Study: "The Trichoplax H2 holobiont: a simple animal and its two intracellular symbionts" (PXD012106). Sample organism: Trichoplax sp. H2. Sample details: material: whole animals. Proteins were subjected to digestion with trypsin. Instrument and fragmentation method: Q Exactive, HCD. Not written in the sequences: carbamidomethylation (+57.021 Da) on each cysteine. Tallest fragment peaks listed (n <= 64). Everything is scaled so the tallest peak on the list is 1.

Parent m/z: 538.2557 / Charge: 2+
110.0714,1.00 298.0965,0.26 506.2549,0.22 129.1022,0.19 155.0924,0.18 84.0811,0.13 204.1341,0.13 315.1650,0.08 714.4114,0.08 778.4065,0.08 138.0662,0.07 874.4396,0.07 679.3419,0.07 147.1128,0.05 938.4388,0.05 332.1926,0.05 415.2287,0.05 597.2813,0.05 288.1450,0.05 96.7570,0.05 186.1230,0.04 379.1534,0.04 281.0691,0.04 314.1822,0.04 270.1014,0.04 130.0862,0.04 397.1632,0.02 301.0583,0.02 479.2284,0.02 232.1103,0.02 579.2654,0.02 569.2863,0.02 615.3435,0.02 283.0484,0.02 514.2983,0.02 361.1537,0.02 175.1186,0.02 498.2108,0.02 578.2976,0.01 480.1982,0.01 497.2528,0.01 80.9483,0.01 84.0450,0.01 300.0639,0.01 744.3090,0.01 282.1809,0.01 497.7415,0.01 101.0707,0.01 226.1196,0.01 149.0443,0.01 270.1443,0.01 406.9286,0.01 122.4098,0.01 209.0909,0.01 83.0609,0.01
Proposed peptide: HCVTVM(+15.99)QGK
ID confidence: near certain, 99%
Elemental formula: C43H74N14O14S2
Error: +1.7 ppm
Intensity explained: 83%
From protein: Lethal giant larvae homologue 2 domain-containing protein (TRIADDRAFT_31093, B3S8G3)
Position in protein: 276-284
Residues the ladder does not order: none
Labelled peaks: 84.05 [Q-NH3 immonium], 84.08 [K-NH3 immonium], 101.07 [Q immonium], 110.07 [H immonium], 129.10 [y1-H2O], 130.09 [y1-NH3], 147.11 [y1], 186.12 [y2-H2O], 204.13 [y2], 270.10 [a2], 298.10 [b2], 314.18 [y3-H2O], 315.17 [y3-NH3], 332.19 [y3], 361.15 [internal CVT], 379.15 [b3-H2O], 397.16 [b3], 415.23 [y4-CH4SO], 479.23 [y4], 480.20 [b4-H2O], 498.21 [b4], 506.25 [parent-CH4SO^2], 514.30 [y5-CH4SO], 569.29 [a5], 578.30 [y5], 579.27 [b5-H2O], 597.28 [b5], 615.34 [y6-CH4SO], 679.34 [y6], 714.41 [y7-CH4SO], 744.31 [b6], 778.41 [y7], 874.44 [y8-CH4SO], 938.44 [y8]